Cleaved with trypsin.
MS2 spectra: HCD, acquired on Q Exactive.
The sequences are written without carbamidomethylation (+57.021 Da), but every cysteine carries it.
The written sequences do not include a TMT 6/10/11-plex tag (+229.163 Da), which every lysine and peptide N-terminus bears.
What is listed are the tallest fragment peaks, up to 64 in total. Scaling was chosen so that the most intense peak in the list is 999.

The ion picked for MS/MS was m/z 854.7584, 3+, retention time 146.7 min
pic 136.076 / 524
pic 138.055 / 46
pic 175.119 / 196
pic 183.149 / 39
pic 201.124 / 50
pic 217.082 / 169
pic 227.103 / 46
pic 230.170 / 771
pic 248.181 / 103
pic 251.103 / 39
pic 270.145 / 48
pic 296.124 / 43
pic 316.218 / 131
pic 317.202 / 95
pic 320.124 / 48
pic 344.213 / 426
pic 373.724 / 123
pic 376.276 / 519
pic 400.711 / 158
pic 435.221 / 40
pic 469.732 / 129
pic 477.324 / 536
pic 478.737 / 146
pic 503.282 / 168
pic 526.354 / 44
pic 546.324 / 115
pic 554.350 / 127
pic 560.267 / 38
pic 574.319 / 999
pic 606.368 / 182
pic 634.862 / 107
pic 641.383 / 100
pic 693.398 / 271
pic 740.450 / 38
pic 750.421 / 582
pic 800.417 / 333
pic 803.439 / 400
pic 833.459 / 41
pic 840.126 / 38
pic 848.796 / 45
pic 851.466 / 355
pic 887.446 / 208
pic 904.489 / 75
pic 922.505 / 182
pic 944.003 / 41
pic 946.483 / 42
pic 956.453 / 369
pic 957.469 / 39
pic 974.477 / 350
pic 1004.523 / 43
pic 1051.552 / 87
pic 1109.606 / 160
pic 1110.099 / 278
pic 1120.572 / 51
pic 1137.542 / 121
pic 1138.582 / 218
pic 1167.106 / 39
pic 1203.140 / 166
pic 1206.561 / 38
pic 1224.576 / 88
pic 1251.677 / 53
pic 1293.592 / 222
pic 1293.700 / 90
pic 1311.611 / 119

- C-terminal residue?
  Residue: lysine (K).

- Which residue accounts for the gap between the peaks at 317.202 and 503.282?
  Gap: 186.080 | Match: tryptophan (W) | Residue mass: 186.079

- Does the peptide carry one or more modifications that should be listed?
  No reportable modification.

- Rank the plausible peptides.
  SWAPESSYSSISEATGSETK (very strong)

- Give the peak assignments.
  Imm-Y at 136.076, int SI at 201.124, int ES at 217.082, int PE at 227.103, whole tag at 230.170, int SY at 251.103, b1 at 317.202, y1 at 376.276, y2 at 477.324, b2 at 503.282, a3 at 546.324, b3 at 574.319, y3 at 606.368, y4 at 693.398, y5 at 750.421, b5 at 800.417, y6-H2O at 833.459, y6 at 851.466, b6 at 887.446, y7-H2O at 904.489, y7 at 922.505, a7 at 946.483, b7 at 974.477, y8 at 1051.552, y9-H2O at 1120.572, b8 at 1137.542, y9 at 1138.582, b9-H2O at 1206.561, b9 at 1224.576, b10-H2O at 1293.592, b10 at 1311.611

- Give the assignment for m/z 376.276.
  Identity of m/z 376.276: y1 - the last residue (K), charge 1+.

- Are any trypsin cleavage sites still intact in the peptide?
  No missed cleavages.